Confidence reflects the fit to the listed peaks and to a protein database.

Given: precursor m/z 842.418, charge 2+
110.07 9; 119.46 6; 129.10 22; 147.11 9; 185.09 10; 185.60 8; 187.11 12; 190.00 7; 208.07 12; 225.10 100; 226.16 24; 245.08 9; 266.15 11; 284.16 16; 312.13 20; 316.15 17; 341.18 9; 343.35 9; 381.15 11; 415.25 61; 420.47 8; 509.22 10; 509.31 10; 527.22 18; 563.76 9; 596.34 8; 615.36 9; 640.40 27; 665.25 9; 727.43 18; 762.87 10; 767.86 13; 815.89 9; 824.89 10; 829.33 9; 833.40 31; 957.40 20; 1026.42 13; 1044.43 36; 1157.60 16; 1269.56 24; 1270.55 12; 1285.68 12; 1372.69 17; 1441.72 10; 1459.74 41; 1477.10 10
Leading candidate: SHSSQSSQQSPKPSVI
Confidence: confident, 99%
Elemental formula: C69H114N22O27 | Calculated mass: 1682.8224 Da | Share of listed intensity explained: 74% | Backbone bonds with an ion: 8 of 15 | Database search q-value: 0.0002 | Source protein: Protein piccolo (PCLO, Q9Y6V0) | Residues: 4837-4852 | Order not fixed by the main ion series: S1-H2, S6-Q8, P11-K12, P13-I16
Interpreted peaks:
110.07 9 <immonium H>; 119.46 6 <n/a>; 129.10 22 <n/a>; 147.11 9 <n/a>; 185.09 10 <int. SP>; 185.60 8 <n/a>; 187.11 12 <int. SV>; 190.00 7 <n/a>; 208.07 12 <n/a>; 225.10 100 <b2>; 226.16 24 <int. PK>; 245.08 9 <n/a>; 266.15 11 <int. PSV-H2O>; 284.16 16 <int. PSV>; 312.13 20 <b3>; 316.15 17 <n/a>; 341.18 9 <n/a>; 343.35 9 <n/a>; 381.15 11 <b4-H2O>; 415.25 61 <y4>; 420.47 8 <n/a>; 509.22 10 <b5-H2O>; 509.31 10 <n/a>; 527.22 18 <b5>; 563.76 9 <n/a>; 596.34 8 <n/a>; 615.36 9 <n/a>; 640.40 27 <y6>; 665.25 9 <n/a>; 727.43 18 <y7>; 762.87 10 <n/a>; 767.86 13 <b15-H2O 2+>; 815.89 9 <n/a>; 824.89 10 <n/a>; 829.33 9 <b8>; 833.40 31 <p-H2O 2+>; 957.40 20 <b9>; 1026.42 13 <b10-H2O>; 1044.43 36 <b10>; 1157.60 16 <y11>; 1269.56 24 <b12>; 1270.55 12 <n/a>; 1285.68 12 <y12>; 1372.69 17 <y13>; 1441.72 10 <y14-H2O>; 1459.74 41 <y14>; 1477.10 10 <n/a>

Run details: Organism of origin: Homo sapiens. The digestion used trypsin. How were the ions fragmented? By HCD.